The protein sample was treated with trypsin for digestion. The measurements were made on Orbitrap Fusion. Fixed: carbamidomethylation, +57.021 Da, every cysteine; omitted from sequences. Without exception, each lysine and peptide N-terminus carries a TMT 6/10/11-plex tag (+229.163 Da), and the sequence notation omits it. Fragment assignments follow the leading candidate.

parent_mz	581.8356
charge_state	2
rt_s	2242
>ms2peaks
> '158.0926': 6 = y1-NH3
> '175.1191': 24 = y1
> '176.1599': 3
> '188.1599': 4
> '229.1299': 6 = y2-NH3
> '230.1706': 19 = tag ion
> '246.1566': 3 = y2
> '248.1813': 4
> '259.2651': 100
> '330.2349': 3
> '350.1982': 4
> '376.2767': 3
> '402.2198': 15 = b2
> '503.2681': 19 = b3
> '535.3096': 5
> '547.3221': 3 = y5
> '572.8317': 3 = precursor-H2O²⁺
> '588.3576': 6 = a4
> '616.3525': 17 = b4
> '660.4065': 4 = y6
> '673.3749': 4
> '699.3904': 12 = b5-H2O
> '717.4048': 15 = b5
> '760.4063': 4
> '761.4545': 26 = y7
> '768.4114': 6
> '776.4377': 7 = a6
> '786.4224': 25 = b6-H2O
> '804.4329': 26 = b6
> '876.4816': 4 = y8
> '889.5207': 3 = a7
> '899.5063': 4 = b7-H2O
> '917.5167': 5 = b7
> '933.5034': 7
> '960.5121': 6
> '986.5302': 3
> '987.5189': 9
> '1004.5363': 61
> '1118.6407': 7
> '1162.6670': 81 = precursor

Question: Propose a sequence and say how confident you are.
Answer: GDTLTSIAR - confident, 99%

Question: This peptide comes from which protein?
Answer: Cortical fragment-lytic enzyme (sleL, P37531), residues 58 to 66 (shared; other genes: 2).

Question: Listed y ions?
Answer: y1, y2, y5, y6, y7 and y8.